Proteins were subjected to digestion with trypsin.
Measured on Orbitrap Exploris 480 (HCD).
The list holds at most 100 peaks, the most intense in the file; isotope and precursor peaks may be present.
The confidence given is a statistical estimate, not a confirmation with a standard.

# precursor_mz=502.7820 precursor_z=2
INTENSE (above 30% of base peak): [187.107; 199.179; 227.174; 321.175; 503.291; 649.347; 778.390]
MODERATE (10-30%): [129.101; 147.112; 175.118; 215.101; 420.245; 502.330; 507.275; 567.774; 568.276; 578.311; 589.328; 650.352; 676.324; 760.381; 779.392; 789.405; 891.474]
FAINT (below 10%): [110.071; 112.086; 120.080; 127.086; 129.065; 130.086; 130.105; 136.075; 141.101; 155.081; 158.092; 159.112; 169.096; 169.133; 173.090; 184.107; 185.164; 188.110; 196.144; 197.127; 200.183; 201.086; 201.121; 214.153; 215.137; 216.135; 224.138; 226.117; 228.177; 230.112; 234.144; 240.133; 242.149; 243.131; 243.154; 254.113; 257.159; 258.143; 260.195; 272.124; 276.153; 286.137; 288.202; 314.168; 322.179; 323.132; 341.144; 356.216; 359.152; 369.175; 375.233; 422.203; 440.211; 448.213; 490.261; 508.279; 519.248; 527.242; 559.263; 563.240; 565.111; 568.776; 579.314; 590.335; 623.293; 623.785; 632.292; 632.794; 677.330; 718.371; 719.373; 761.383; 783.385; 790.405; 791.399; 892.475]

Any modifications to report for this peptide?
No, none.

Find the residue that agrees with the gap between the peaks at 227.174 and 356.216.
Gap: 129.042 | Match: glutamate (E) | Residue mass: 129.043

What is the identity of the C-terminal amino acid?
The residue is lysine (K).

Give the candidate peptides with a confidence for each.
LLEAASVSSK, probability 0.99

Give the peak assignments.
147.11 y1, 234.14 y2, 321.18 y3, 420.25 y4, 507.28 y5, 578.31 y6, 649.35 y7, 778.39 y8, 891.47 y9, 227.17 b2, 356.22 b3, 129.10 y1-18, 130.09 y1-17, 216.14 y2-18, 760.38 y8-18, 199.18 a2, 159.11 internal-SV-28, 169.10 internal-SV-18, 173.09 internal-EA-28, 187.11 internal-SV, 201.09 internal-EA, 215.14 internal-LE-28, 230.11 internal-AAS, 240.13 internal-ASV-18, 243.13 internal-LE, 254.11 internal-EAA-18, 258.14 internal-ASV, 272.12 internal-EAA, 314.17 internal-LEA, 359.15 internal-EAAS, 130.11 y1-18 iso1, 188.11 internal-SV iso1, 200.18 a2 iso1, 228.18 b2 iso1, 322.18 y3 iso1, 508.28 y5 iso1, 579.31 y6 iso1, 650.35 y7 iso1, 761.38 y8-18 iso1, 779.39 y8 iso1, 892.48 y9 iso1
Probable second peptide in the scan: DVAEVDTVR, 2+, precursor 502.25. Ions: 175.12 y1, 215.10 b2, 286.14 b3, 375.23 y3, 490.26 y4, 589.33 y5, 718.37 y6, 789.41 y7